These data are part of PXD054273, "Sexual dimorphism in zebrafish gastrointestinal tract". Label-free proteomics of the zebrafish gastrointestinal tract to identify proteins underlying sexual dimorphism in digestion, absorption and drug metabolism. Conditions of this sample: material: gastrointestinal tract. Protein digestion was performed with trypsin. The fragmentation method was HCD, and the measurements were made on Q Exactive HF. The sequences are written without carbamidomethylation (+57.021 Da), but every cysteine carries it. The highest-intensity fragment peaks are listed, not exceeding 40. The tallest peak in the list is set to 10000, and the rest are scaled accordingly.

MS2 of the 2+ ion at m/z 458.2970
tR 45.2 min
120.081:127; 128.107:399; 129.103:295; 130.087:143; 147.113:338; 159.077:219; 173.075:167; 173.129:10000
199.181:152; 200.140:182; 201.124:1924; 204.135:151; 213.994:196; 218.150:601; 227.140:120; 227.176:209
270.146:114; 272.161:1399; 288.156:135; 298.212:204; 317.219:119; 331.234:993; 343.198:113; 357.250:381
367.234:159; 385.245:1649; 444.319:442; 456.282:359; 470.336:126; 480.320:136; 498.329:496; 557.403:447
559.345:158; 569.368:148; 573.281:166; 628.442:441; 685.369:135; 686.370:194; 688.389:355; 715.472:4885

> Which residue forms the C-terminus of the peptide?
That is lysine (K).

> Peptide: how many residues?
Number of residues: 9.

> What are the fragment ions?
y1 +K = 147.113 | y2 +A = 218.150 | y3 +I = 331.234 | y4 +I = 444.319 | y5 +L = 557.403 | y6 +A = 628.442 | y7 +S = 715.472 | b2 +SI = 201.124 | b3 +S = 288.156 | y1-H2O = 129.103 | y1-NH3 = 130.087 | y2-H2O = 200.140 | b3-H2O = 270.146 | a2 = 173.129 | internal SA = 159.077 | internal LI-CO = 199.181 | internal LI = 227.176 | internal ISA = 272.161 | internal ALI = 298.212 | internal ISAL = 385.245

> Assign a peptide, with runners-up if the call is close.
#1 SISALIIAK [99%]

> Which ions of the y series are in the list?
y1, y2, y3, y4, y5, y6 and y7.

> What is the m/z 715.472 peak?
You are looking at y7 at m/z 715.472, which corresponds to the last 7 residues (SALIIAK), charge 1+.

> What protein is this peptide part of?
Profilin (pfn1, E7F0A1), residues 107 to 115.

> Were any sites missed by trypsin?
No site was missed.